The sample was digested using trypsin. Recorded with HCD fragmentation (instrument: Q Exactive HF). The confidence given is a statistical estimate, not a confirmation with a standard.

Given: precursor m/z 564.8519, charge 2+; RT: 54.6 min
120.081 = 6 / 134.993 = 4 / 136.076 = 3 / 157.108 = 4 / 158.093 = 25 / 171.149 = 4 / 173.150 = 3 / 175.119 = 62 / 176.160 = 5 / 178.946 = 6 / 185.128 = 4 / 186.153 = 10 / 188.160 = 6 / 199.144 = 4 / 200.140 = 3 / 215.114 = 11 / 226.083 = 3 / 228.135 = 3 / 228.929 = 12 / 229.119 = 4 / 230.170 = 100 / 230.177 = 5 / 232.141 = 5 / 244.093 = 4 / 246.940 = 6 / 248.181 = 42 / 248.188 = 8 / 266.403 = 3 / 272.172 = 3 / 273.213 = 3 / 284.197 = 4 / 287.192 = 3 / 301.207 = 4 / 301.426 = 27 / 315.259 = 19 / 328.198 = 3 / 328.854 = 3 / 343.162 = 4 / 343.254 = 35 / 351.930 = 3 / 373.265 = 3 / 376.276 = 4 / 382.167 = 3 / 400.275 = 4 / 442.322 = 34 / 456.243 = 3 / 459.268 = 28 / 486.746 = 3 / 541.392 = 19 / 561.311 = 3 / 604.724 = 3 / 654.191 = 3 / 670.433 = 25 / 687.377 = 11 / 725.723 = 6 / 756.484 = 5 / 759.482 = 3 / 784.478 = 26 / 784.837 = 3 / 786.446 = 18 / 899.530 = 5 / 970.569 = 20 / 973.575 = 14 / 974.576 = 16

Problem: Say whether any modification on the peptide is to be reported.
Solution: Yes, this peptide carries a TMT 6/10/11-plex tag on the N-terminus.

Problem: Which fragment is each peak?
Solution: 175.119 = y1+ +R; 232.141 = y2+ +G; 459.268 = y4+ +NL; 687.377 = y6+ +VE; 786.446 = y7+ +V; 343.254 = b1+ +[+229.1629]-L; 442.322 = b2+ +V; 541.392 = b3+ +V; 670.433 = b4+ +E; 784.478 = b5+ +N; 157.108 = y1-H2O+; 158.093 = y1-NH3+; 215.114 = y2-NH3+; 328.198 = y3-NH3+; 315.259 = a1+; 756.484 = a5+; 171.149 = int. VV-CO; 199.144 = int. VV; 200.140 = int. NL-CO; 226.083 = int. EN-H2O; 228.135 = int. NL; 229.119 = int. VE; 244.093 = int. EN; 343.162 = int. VEN; 456.243 = int. VENL; 230.170 = intact tag

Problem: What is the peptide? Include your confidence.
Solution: [+229.1629]-LVVENLGR
Conf.: 0.99
Runners-up: none close